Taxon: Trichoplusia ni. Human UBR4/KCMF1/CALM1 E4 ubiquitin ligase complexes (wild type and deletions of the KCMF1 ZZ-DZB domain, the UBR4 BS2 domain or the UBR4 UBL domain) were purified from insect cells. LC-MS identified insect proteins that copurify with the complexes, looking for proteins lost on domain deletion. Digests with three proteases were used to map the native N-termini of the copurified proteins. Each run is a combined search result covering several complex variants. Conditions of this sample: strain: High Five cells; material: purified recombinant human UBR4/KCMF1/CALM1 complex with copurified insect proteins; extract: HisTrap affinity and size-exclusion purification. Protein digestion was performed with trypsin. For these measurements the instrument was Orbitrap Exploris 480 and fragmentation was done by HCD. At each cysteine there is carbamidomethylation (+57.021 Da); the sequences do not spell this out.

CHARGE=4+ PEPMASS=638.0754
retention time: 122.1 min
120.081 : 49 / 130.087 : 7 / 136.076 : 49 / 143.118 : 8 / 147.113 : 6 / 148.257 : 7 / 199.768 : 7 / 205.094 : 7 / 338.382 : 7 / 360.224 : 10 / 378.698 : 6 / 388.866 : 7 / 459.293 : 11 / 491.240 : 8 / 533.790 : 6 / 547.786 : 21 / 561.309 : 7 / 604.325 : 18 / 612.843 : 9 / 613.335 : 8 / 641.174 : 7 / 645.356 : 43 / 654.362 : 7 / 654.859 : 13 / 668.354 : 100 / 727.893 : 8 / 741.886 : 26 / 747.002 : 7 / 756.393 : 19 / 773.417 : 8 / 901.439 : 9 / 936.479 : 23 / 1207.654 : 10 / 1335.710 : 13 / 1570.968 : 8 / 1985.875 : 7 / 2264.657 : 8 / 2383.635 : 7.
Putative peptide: DVSHSALRDLLQFMYQGEVNVK (confidence 0.99)
Mods: none; Chemical formula: C112H177N31O35S; Monoisotopic mass: 2548.2744 Da; Share of listed intensity explained: 73%; Protein match: Protein tramtrack, beta isoform-like isoform X9 (LOC113508048, A0A7E5X0X9); Organism: Trichoplusia ni; Precursor neutral mass: 2548.272 Da
Interpreted peaks:
  120.081 immonium F
  130.087 y1-NH3
  136.076 immonium Y
  147.113 y1
  360.224 y3
  378.698 y7-NH3²⁺
  459.293 y4
  491.240 b9²⁺
  547.786 b10²⁺
  604.325 b11²⁺
  645.356 y6
  668.354 b12²⁺
  741.886 b13²⁺
  756.393 y7-NH3
  773.417 y7
  936.479 y8
  1207.654 b11
  1335.710 b12